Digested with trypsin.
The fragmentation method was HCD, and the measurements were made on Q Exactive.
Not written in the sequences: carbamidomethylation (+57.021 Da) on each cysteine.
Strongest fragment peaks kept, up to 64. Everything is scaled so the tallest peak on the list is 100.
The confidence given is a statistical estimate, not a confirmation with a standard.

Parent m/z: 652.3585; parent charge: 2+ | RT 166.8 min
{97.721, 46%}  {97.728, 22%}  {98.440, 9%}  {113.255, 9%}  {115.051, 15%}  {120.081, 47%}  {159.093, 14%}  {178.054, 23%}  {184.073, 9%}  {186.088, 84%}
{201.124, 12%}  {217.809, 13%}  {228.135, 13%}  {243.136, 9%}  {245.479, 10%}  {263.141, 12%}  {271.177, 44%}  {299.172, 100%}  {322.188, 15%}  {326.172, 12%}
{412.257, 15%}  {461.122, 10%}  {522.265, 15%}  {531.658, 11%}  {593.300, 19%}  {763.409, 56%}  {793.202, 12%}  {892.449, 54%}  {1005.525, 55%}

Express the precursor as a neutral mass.
1302.702 Da, the result of (m/z minus 1.00728) times 2.

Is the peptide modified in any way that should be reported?
Yes. To report: carbamylation on the N-terminus.

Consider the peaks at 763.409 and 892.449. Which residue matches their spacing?
They sit 129.040 apart, and that matches glutamate (E) (residue mass 129.043).

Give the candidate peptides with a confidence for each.
(carb)-AAILEGLAAEFR
Match probability: 85%

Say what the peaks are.
115.051 [b(1)] | 120.081 [immonium F] | 186.088 [b(2)] | 243.136 [int(LE)] | 271.177 [a(3)] | 299.172 [b(3)] | 322.188 [y(2)] | 412.257 [b(4)] | 522.265 [y(4)] | 593.300 [y(5)] | 763.409 [y(7)] | 892.449 [y(8)] | 1005.525 [y(9)]

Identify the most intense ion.
m/z 299.172 is labelled b(3), which refers to the first 3 residues (AAI), charge 1+.